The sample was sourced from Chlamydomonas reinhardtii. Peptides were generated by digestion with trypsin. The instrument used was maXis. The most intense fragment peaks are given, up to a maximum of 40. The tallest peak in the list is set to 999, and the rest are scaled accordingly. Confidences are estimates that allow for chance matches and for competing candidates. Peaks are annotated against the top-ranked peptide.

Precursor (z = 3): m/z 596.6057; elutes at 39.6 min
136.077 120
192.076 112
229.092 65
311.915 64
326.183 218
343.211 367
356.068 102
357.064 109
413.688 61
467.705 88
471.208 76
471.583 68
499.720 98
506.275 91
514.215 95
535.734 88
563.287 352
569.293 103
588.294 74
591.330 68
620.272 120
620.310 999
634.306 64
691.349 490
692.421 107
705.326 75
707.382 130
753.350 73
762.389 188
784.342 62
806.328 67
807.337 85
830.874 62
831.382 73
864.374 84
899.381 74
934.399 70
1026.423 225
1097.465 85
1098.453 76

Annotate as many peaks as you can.
y3 = 343.211, y4 = 506.275, y5 = 563.287, y6 = 620.310, y7 = 691.349, y8 = 762.389, b6 = 634.306, b8 = 806.328, b10 = 1026.423, b11 = 1097.465, b17++ = 807.337, y3-NH3 = 326.183, imm(Y) = 136.077

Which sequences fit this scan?
GADYARGDGYAAGGYPAR
Estimated probability: 0.99
Other contenders: -

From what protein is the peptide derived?
RRM domain-containing protein (CHLRE_02g084750v5, A0A2K3E0V2), residues 636 to 653.

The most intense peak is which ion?
The signal at m/z 620.310 is annotated y6: the last 6 residues (GGYPAR), charge 1+.

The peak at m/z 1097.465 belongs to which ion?
m/z 1097.465 is due to b11, that is, the first 11 residues (GADYARGDGYA), charge 1+.